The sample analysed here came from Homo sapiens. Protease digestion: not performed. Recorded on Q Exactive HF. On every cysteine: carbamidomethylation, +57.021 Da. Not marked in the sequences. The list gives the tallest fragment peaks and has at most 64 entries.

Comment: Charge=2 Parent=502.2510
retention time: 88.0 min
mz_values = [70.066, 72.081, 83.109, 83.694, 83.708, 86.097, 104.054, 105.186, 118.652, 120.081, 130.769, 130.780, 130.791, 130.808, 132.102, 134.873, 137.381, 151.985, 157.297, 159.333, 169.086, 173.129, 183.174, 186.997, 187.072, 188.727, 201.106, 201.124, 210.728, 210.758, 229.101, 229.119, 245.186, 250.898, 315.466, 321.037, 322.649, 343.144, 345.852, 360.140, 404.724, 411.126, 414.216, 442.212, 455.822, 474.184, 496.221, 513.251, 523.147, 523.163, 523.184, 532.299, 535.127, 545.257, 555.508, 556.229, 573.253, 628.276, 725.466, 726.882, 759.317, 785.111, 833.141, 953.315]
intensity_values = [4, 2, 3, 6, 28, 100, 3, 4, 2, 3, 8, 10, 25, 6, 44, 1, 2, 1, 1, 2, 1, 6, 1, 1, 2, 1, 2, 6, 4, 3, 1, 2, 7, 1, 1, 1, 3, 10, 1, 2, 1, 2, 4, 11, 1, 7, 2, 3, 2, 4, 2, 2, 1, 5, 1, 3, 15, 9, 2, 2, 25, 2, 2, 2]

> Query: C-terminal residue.
Leucine or isoleucine (L/I).

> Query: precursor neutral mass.
Multiplying (m/z − 1.00728) by 2 gives a neutral mass of 1002.487 Da.

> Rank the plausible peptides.
MPMNVADLI
Confidence: secure, 99%

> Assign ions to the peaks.
* 70.07 = imm(P)
* 72.08 = imm(V)
* 86.10 = imm(L/I)
* 104.05 = imm(M)
* 132.10 = y1
* 187.07 = internal-AD
* 201.11 = a2
* 201.12 = internal-DL-CO
* 229.10 = b2
* 229.12 = internal-DL
* 245.19 = y2
* 343.14 = internal-PMN
* 360.14 = b3
* 442.21 = internal-PMNV
* 474.18 = b4
* 513.25 = internal-PMNVA
* 545.26 = a5
* 556.23 = b5-NH3
* 573.25 = b5
* 628.28 = internal-PMNVAD
* 759.32 = b7

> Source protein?
Eukaryotic initiation factor 4A-II (EIF4A2, Q14240), residues 399 to 407; the same sequence is also encoded elsewhere (other genes: 1).

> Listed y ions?
y1 and y2.